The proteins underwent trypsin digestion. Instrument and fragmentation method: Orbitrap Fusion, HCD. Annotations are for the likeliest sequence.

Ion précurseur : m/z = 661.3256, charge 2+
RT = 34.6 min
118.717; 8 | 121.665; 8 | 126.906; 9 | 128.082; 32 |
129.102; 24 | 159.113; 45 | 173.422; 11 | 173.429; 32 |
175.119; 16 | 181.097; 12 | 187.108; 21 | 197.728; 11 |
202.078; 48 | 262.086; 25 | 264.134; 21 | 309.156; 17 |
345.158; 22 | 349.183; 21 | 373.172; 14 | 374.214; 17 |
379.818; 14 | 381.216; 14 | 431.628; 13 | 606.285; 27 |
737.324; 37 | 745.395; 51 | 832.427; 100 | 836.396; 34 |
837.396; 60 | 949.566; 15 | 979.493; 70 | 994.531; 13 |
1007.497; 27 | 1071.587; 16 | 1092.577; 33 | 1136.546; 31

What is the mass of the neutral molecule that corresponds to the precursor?
1320.637 Da, where the mass equals 2 times (m/z − 1.00728).

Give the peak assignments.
[(159.113, "a2"), (175.119, "y1"), (187.108, "b2"), (349.183, "y3"), (373.172, "b4"), (606.285, "y6"), (737.324, "y7"), (836.396, "y8")]

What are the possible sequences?
SVEGIVMAADSSR 0.99

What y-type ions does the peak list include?
y1, y3, y6, y7 and y8.

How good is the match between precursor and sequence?
By calculation the m/z is 661.3245, which means an error of +1.7 ppm.